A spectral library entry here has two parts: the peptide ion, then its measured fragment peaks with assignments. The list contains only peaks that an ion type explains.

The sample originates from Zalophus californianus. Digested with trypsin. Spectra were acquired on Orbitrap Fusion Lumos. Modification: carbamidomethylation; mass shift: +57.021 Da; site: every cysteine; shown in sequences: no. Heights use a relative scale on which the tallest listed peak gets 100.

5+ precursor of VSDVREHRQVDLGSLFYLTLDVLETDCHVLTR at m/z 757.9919
[120.081 58] <immonium F>
[136.076 100] <immonium Y>
[175.120 10] <y1>
[187.109 16] <b2>
[187.145 25] <LT-CO internal>
[197.129 6] <LT-H2O internal>
[215.104 13] <DV internal>
[215.140 22] <LT internal>
[229.120 7] <DL internal>
[243.135 9] <LE internal>
[276.169 11] <y2>
[328.189 13] <VDL internal>
[330.168 26] <TLD internal>
[389.253 22] <y3>
[393.211 5] <y6^2+>
[429.237 7] <TLDV internal>
[443.253 5] <LTLD internal>
[488.322 14] <y4>
[501.248 13] <y8^2+>
[556.765 10] <y9-H2O^2+>
[565.770 11] <y9^2+>
[622.313 24] <y10^2+>
[625.379 14] <y5>
[661.339 34] <b11^2+>
[671.847 10] <y11^2+>
[686.351 5] <b6>
[729.361 18] <y12^2+>
[746.391 8] <b13^2+>
[780.903 30] <b14-H2O^2+>
[785.414 28] <y6>
[785.904 9] <y13^2+>
[789.908 31] <b14^2+>
[836.427 11] <y14^2+>
[837.442 17] <b15-H2O^2+>
[846.451 61] <b15^2+>
[900.443 20] <y7>
[911.479 5] <b16-NH3^2+>
[919.985 90] <b16^2+>
[1058.059 9] <b18^2+>
[1099.578 13] <b19-H2O^2+>
[1112.522 9] <y9-H2O>
[1130.532 50] <y9>
[1243.617 33] <y10>
[1342.683 6] <y11>
[1457.711 8] <y12>
Posterior probability: 99%

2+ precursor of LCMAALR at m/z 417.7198
[104.053 5] <immonium M>
[112.087 3] <immonium R-NH3>
[133.044 9] <immonium C(cam)>
[157.134 15] <AL-CO internal>
[158.093 8] <y1-NH3>
[175.120 40] <y1>
[185.129 3] <AL internal>
[203.086 6] <MA internal>
[246.128 8] <a2>
[256.167 3] <AAL internal>
[264.086 7] <CM-CO internal>
[271.178 13] <y2-NH3>
[274.124 34] <b2>
[288.205 5] <y2>
[292.081 6] <CM internal>
[359.242 11] <y3>
[363.118 9] <CMA internal>
[413.254 4] <y4-NH3>
[430.280 47] <y4>
[434.157 5] <CMAA internal>
[544.294 4] <y5-NH3>
[561.321 100] <y5>
[704.328 5] <y6-NH3>
[721.352 60] <y6>
Posterior probability: 99%

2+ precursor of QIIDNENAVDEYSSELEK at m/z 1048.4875
[129.103 9] <y1-H2O>
[130.087 6] <y1-NH3>
[136.076 9] <immonium Y>
[147.113 13] <y1>
[214.156 100] <a2>
[217.083 5] <SE internal>
[224.141 21] <b2-H2O>
[225.125 7] <b2-NH3>
[229.120 12] <ID internal>
[230.079 8] <DN internal>
[242.151 41] <b2>
[243.135 4] <EL internal>
[244.094 8] <NE internal>
[245.078 9] <DE internal>
[258.146 16] <y2-H2O>
[276.157 14] <y2>
[304.115 5] <SSE internal>
[337.225 8] <b3-H2O>
[338.210 11] <b3-NH3>
[343.163 10] <IDN internal>
[344.148 5] <VDE internal>
[355.237 6] <b3>
[359.123 9] <DNE internal>
[389.241 20] <y3>
[408.142 7] <DEY internal>
[429.175 6] <NENA internal>
[452.253 13] <b4-H2O>
[472.207 6] <IDNE internal>
[495.175 6] <DEYS internal>
[500.274 5] <y4-H2O>
[518.285 13] <y4>
[567.283 6] <b5-NH3>
[605.317 23] <y5>
[692.349 32] <y6>
[695.338 4] <b6-H2O>
[696.324 16] <b6-NH3>
[855.412 27] <y7>
[881.405 12] <b8-NH3>
[966.441 8] <y8-H2O>
[984.454 21] <y8>
[1099.482 40] <y9>
[1198.550 25] <y10>
[1269.585 21] <y11>
[1366.605 4] <y12-NH3>
[1383.627 11] <y12>
[1384.623 15] <y12 M+1>
[1741.751 5] <y15>
Posterior probability: 99%

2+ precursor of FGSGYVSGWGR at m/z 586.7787
[120.081 98] <immonium F>
[136.076 46] <immonium Y>
[145.061 7] <GS internal>
[158.093 8] <y1-NH3>
[159.092 7] <immonium W>
[175.119 62] <y1>
[177.102 16] <a2>
[205.097 35] <b2>
[232.141 10] <y2>
[274.120 7] <b3-H2O>
[290.115 6] <SGY-H2O internal>
[292.132 7] <b3>
[308.125 12] <SGY internal>
[331.139 8] <b4-H2O>
[401.197 5] <y3-NH3>
[418.220 7] <y3>
[475.242 28] <y4>
[545.247 7] <y5-NH3>
[562.276 100] <y5>
[577.778 6] <prec-H2O^2+>
[661.345 88] <y6>
[824.410 32] <y7>
[881.431 48] <y8>
[950.443 6] <y9-H2O>
[968.465 38] <y9>
[1025.487 46] <y10>
Posterior probability: 99%

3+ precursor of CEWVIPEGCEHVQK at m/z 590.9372
[101.071 14] <immonium Q>
[129.103 24] <y1-H2O>
[130.087 13] <y1-NH3>
[133.043 24] <a1>
[147.113 23] <y1>
[159.092 35] <immonium W>
[262.087 65] <a2>
[275.173 13] <y2>
[284.125 12] <PEG internal>
[290.082 79] <b2>
[448.167 11] <a3>
[476.161 84] <b3>
[511.301 15] <y4>
[542.251 92] <y9^2+>
[575.230 35] <b4>
[640.343 13] <y5>
[710.258 32] <PEGCEH internal>
[857.396 50] <y7>
[986.439 32] <y8>
[1083.491 100] <y9>
Posterior probability: 99%